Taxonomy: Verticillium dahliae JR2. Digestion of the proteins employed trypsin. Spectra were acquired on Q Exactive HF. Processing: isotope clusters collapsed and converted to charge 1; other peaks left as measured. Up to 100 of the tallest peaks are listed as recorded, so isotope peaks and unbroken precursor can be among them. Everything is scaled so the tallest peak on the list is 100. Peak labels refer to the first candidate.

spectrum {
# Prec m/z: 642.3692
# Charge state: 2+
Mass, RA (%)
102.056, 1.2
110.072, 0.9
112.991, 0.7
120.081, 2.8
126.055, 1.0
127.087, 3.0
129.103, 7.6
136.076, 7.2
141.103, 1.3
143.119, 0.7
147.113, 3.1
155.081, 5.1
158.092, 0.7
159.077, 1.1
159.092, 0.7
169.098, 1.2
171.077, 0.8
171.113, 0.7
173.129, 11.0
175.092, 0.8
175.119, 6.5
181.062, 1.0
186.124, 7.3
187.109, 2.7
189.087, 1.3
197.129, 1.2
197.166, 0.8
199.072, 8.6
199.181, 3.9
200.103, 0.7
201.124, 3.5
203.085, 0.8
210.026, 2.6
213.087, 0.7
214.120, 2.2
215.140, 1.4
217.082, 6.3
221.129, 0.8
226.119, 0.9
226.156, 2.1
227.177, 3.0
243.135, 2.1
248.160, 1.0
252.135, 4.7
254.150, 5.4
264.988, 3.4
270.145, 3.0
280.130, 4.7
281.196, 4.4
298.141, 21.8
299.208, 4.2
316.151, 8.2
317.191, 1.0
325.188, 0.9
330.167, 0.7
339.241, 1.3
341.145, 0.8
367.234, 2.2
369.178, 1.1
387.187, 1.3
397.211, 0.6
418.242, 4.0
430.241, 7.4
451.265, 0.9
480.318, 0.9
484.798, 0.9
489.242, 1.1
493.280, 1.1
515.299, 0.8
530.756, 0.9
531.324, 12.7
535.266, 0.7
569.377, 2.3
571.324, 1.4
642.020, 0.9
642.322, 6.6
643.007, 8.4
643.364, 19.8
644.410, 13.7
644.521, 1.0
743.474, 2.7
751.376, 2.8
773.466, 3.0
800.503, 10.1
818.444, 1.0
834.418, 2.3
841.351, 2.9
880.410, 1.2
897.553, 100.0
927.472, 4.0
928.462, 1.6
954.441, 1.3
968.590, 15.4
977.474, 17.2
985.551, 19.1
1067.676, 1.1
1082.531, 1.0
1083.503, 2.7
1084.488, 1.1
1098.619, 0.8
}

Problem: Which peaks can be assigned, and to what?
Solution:
- 175.119: y1
- 317.191: y3
- 418.242: y4
- 531.324: y5
- 644.410: y6
- 743.474: y7
- 800.503: y8
- 897.553: y9
- 968.590: y10
- 484.798: y10(2+)
- 217.082: b2
- 316.151: b3
- 387.187: b4
- 158.092: y1-17
- 199.072: b2-18
- 298.141: b3-18
- 369.178: b4-18
- 102.056: a1
- 189.087: a2
- 127.087: internal PG-28
- 141.103: internal AP-28
- 143.119: internal VA-28
- 155.081: internal PG
- 169.098: internal AP
- 171.113: internal VA
- 187.109: internal SV
- 197.129: internal LT-18
- 199.181: internal IL-28
- 215.140: internal LT
- 226.119: internal APG
- 227.177: internal IL
- 254.150: internal PGV
- 325.188: internal VAPG
- 367.234: internal PGVI
- 480.318: internal PGVIL

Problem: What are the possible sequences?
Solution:
1. ESVAPGVILTAAR [near certain]

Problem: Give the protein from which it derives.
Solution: Ankyrin repeat-containing protein YAR1 (BJF96_g9340, A0AA45AHN9), residues 36 to 48 (other genes whose proteins hold it: 1).